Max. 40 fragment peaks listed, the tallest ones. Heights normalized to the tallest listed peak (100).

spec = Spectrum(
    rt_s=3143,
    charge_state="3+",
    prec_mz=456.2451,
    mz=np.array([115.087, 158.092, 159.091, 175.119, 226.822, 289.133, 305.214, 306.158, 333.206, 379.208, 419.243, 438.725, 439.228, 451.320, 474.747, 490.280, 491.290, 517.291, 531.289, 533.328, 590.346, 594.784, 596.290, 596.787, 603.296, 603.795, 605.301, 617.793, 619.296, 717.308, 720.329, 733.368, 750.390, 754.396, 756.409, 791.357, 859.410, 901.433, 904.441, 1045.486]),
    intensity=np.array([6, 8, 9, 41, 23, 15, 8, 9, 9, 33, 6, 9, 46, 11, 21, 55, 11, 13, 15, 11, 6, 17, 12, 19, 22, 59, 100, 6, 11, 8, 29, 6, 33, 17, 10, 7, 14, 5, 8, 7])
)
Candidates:
1. (+304.21)-WRDDAIMR, 0.99
Bond coverage: 7 of 7
Observed mass: 1365.713 Da
Residues whose order the peaks leave open: none
Identified fragments: {"y1-17": 158.092, "imm W": 159.091, "y1": 175.119, "y2-17": 289.133, "cleaved tag": 305.214, "y2": 306.158, "y3": 419.243, "y7^2+": 438.725, "b4^2+": 439.228, "b5^2+": 474.747, "y4": 490.280, "b1": 491.290, "b6^2+": 531.289, "y5": 605.301, "y6": 720.329, "y7-17": 859.410}

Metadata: Cleavage enzyme: trypsin. The instrument in this experiment was Orbitrap Fusion Lumos.